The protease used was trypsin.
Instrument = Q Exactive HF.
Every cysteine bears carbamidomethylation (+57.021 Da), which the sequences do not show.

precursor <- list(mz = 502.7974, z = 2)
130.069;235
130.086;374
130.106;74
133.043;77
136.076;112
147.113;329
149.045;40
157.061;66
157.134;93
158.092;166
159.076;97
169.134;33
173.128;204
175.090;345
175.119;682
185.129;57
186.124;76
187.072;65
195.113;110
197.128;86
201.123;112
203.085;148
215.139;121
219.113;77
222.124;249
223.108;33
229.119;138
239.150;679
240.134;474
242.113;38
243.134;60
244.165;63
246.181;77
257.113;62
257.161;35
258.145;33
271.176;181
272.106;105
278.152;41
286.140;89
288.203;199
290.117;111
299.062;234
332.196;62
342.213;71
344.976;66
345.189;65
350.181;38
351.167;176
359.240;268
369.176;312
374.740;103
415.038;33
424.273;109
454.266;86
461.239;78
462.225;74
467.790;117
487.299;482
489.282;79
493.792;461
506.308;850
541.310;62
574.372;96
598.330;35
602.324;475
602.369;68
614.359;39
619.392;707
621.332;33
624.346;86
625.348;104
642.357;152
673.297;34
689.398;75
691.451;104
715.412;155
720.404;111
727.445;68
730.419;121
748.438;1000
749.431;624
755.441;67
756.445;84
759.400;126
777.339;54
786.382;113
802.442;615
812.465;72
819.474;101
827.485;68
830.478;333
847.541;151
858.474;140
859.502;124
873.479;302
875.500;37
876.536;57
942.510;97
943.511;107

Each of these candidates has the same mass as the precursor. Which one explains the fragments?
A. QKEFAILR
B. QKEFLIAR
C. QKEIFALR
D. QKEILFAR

C.

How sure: 99%
Matched peaks: 157.134 (int AL-28), 158.092 (y(1)-17), 175.119 (y(1)), 185.129 (int AL), 215.139 (int EI-28), 219.113 (int FA), 239.150 (b(2)-18), 240.134 (b(2)-17), 243.134 (int EI), 257.161 (b(2)), 258.145 (int KE), 271.176 (y(2)-17), 288.203 (y(2)), 332.196 (int IFA), 342.213 (y(3)-17), 359.240 (y(3)), 369.176 (b(3)-17), 461.239 (int EIFA), 489.282 (y(4)-17), 493.792 (parent-18^2), 506.308 (y(4)), 602.369 (y(5)-17), 619.392 (y(5)), 730.419 (y(6)-18), 748.438 (y(6)), 812.465 (b(7)-18), 830.478 (b(7)), 859.502 (y(7)-17), 876.536 (y(7))
Apparently also in the isolation window: MASIDAQLR (2+), giving 203.085 (b(2)), 290.117 (b(3)), 487.299 (y(4)), 602.324 (y(5)), 715.412 (y(6)), 802.442 (y(7)), 873.479 (y(8))